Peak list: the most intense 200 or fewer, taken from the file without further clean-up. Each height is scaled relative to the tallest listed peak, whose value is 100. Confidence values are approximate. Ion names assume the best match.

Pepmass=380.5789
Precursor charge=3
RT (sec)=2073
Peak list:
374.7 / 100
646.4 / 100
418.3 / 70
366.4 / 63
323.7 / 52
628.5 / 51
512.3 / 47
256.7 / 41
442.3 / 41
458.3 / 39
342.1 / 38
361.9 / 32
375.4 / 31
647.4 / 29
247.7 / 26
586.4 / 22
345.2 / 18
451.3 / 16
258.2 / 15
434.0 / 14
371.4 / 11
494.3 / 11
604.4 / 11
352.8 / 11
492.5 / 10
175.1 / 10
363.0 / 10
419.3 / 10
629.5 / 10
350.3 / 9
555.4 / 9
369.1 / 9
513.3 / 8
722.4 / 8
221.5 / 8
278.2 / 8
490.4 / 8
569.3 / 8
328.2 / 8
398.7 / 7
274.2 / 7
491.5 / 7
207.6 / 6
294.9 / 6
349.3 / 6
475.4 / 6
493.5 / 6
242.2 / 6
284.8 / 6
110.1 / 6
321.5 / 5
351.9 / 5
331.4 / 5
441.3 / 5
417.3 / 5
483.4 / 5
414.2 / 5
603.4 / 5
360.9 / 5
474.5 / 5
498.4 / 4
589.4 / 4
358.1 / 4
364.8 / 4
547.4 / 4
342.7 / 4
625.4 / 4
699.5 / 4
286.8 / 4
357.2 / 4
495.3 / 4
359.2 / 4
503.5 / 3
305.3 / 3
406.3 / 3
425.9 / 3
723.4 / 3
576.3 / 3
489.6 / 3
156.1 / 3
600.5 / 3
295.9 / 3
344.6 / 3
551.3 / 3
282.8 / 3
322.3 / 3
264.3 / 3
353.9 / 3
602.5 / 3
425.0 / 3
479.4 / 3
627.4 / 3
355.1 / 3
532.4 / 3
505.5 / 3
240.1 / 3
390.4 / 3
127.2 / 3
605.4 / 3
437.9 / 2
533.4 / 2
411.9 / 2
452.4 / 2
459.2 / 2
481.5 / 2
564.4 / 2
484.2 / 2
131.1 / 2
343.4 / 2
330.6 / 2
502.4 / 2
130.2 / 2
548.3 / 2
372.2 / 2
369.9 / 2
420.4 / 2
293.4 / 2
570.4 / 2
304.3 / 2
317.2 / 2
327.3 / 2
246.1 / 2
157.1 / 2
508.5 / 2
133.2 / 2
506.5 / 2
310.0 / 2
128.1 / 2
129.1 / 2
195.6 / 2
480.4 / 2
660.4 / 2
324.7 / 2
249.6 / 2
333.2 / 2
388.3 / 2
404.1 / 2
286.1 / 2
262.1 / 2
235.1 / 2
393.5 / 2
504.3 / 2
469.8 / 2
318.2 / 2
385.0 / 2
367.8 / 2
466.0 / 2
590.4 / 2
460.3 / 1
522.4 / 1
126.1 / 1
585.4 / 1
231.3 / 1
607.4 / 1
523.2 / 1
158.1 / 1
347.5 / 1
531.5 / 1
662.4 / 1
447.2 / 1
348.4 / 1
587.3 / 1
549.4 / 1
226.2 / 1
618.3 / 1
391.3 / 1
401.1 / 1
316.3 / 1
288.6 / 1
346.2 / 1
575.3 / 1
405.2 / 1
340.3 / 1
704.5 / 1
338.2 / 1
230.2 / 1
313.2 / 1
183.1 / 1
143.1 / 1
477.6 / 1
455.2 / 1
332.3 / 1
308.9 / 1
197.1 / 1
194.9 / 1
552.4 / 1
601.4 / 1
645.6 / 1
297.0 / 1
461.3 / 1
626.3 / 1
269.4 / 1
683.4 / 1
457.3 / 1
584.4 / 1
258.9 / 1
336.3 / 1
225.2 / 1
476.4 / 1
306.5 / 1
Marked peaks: 374.7 = p-18^3, 418.3 = b1, 628.5 = b3, 512.3 = y4, 256.7 = y4^2, 361.9 = y6^2, 375.4 = y3, 247.7 = y4-18^2, 434.0 = b5^2, 352.8 = y6-18^2, 175.1 = y1, 419.3 = b1 iso1, 629.5 = b3 iso1, 513.3 = y4 iso1, 722.4 = y6, 274.2 = y2, 110.1 = imm H, 625.4 = y5, 723.4 = y6 iso1, 626.3 = y5 iso1
Assignment: (+304.21)-IPLHTVR (high)
PTMs: a TMTpro tag on the N-terminus; Chemical formula: C46[13C]7H91N13[15N]2O12; Matched intensity: 34%; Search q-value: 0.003; Residues the ladder does not order: none

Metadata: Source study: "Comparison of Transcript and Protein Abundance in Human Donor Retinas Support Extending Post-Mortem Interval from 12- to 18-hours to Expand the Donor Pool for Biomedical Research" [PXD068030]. Species of origin: Homo sapiens. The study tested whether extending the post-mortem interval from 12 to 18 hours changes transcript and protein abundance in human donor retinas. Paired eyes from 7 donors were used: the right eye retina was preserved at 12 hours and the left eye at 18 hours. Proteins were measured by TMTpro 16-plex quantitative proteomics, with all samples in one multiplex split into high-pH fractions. Experimental condition: material: retina (macular punch inferior to fovea); mixed in multiplex: post-mortem interval 12 h and 18 h, 7 donors; fraction: high pH fraction 25% acetonitrile. Proteolysis was carried out with trypsin. Fragment spectra were generated by CID and measured on Orbitrap Eclipse. The fragment scans are low resolution (about ±0.5 m/z).